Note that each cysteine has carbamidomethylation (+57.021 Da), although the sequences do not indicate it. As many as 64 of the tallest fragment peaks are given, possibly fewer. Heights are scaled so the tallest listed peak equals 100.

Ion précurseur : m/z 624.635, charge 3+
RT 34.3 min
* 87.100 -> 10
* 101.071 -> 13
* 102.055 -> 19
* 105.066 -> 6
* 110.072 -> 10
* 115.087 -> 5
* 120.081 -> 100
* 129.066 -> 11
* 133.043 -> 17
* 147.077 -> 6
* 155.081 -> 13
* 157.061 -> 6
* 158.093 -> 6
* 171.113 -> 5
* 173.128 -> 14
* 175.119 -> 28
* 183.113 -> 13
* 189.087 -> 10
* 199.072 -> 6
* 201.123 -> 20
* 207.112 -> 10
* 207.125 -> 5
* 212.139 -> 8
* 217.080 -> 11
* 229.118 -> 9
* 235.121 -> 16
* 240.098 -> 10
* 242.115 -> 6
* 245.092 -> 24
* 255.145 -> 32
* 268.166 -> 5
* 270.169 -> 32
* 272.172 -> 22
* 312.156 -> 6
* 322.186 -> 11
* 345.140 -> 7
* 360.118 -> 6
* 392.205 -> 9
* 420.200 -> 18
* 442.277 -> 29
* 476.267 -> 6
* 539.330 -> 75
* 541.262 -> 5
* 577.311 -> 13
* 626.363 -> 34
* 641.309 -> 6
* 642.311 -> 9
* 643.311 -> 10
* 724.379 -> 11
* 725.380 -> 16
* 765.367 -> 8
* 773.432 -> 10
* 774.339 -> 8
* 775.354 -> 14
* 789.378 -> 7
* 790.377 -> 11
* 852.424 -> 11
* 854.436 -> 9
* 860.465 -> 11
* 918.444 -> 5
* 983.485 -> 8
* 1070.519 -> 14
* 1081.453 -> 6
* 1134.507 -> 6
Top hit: GGAPHPTFSCSFSPGLPR
Confidence: 99%
Modifications: only the fixed ones; Formula: C83H122N24O24S; Calculated mass: 1870.8785 Da; Cleavages seen: 9 of 17; Protein: Ig-like domain-containing protein (AGER, A0ABI8A6S2); Position in protein: 287-304; Neutral mass: 1870.883 Da; Residues whose order the peaks leave open: G1-H5, P6-F8, S9-C10, G15-L16
What each peak is: internal GA-CO = 101.07, imm(H) = 110.07, imm(F) = 120.08, internal GA = 129.07, imm(C(cam)) = 133.04, internal PG = 155.08, a3 = 158.09, internal GL = 171.11, y1 = 175.12, internal PH-CO = 207.13, internal PH = 235.12, internal SPG = 242.12, y2-NH3 = 255.15, internal PGL = 268.17, y5(2+) = 270.17, y2 = 272.17, a5 = 392.21, b5 = 420.20, y4 = 442.28, y5 = 539.33, y6 = 626.36, b8 = 765.37, y7 = 773.43, y8 = 860.47, b11-H2O = 1081.45

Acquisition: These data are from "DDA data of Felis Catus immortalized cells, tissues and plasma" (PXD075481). Taxon: Felis catus. Sample conditions: material: brain tissue; health: healthy. For digestion, trypsin was used. Instrument used: Q Exactive HF. Fragmentation used: HCD.